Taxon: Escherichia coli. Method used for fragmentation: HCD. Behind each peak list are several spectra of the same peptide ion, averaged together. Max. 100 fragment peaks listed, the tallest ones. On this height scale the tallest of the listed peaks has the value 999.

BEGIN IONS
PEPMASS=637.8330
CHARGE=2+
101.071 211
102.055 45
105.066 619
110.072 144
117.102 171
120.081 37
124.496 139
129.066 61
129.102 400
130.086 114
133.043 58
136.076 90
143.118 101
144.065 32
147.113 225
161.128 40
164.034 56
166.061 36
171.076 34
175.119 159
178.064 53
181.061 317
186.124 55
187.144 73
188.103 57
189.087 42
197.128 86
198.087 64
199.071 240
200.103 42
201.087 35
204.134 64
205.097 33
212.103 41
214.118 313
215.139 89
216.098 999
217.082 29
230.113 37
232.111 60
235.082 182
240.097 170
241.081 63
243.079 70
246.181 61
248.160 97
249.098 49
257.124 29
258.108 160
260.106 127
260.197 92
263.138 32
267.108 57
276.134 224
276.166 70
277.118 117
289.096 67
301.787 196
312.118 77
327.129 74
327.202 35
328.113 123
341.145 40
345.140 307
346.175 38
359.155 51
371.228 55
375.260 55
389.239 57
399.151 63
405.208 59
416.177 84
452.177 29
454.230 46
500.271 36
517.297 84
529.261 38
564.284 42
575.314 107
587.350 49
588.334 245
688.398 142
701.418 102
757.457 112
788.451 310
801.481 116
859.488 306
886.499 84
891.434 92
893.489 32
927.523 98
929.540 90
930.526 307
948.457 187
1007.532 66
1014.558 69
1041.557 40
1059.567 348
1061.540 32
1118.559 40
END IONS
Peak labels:
imm Q 101.07
imm E 102.06
y1-H2O 129.10
y1-NH3 130.09
y1 147.11
a2 188.10
b2-H2O 198.09
b2-NH3 199.07
internal AAS-H2O 212.10
b2 216.10
internal AAS 230.11
y2 260.20
b3-H2O 327.13
b3-NH3 328.11
b3 345.14
internal EAAS 359.16
y3-H2O 371.23
y3 389.24
b4-NH3 399.15
b4 416.18
y4-NH3 500.27
y4 517.30
y5 588.33
y6 701.42
y7 788.45
y8 859.49
y9 930.53
y10-H2O 1041.56
y10 1059.57
Match: SQEAASIAQEIK - near certain
Monoisotopic mass: 1273.6514 Da